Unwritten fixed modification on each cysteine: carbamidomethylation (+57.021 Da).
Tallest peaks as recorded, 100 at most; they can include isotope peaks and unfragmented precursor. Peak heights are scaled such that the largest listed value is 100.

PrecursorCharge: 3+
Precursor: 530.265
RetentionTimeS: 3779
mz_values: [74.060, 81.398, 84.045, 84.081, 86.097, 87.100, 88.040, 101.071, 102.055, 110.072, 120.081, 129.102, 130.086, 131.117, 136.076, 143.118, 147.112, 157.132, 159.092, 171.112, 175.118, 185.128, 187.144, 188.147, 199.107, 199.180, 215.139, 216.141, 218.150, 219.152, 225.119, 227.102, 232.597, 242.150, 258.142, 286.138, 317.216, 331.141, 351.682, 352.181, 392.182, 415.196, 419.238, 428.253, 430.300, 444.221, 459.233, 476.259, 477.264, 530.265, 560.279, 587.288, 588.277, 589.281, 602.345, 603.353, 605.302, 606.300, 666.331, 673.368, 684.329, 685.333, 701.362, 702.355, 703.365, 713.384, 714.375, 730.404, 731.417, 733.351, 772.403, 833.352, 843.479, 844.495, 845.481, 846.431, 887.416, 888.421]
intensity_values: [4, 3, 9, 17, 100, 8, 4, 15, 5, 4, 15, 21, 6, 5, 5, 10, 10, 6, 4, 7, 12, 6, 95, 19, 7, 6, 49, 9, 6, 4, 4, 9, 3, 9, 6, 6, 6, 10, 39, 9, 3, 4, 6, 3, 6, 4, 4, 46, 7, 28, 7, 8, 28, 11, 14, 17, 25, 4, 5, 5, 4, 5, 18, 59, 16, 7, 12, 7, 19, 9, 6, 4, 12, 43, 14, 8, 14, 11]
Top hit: KECGILADPEGPFR
Probability: 99%
Mods: only the fixed ones
Monoisotopic mass: 1587.7715 Da
From protein: Mucin-2 (Fcgbp, E9Q9C6)
Residues: 647-660
Order taken from the database: K1-E2, C3-I5, P12-F13
Peak assignments: L/I immonium at 86.097, y6 at 702.355, y4 at 476.259, y6(2+) at 351.682, p(3+) at 530.265, b5 at 588.277, y5 at 605.302, b6 at 701.362, K-NH3 immonium at 84.081, y6 M+1 at 703.365, F immonium at 120.081, b8 at 887.416, y1 at 175.118, b8 M+1 at 888.421, b5 M+1 at 589.281, int. GI-CO at 143.118, int. CGI at 331.141, int. PE at 227.102, y6(2+) M+1 at 352.181, E-H2O immonium at 84.045, L/I immonium M+1 at 87.100, y5-H2O at 587.288, int. PE-CO at 199.107, y4 M+1 at 477.264, int. GI at 171.112, b2 at 258.142, b7 at 772.403, int. LA at 185.128, y3 at 419.238, int. LA-CO at 157.132, y6-NH3 at 685.333, E immonium at 102.055, a6 at 673.368, y12(2+) at 666.331, b8(2+) at 444.221, y5 M+1 at 606.300, D immonium at 88.040, y4-NH3 at 459.233, b6-NH3 at 684.329

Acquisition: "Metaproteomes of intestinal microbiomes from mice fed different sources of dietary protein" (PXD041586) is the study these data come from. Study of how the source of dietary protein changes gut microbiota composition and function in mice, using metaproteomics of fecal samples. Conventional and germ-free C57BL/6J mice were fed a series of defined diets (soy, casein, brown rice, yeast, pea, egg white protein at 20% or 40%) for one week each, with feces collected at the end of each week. The sample: strain: C57BL/6J; material: feces; treatment: 20% casein protein diet. Enzymatic digestion was performed using trypsin. The peptide ions were fragmented by HCD; the mass spectrometer was Q Exactive HF.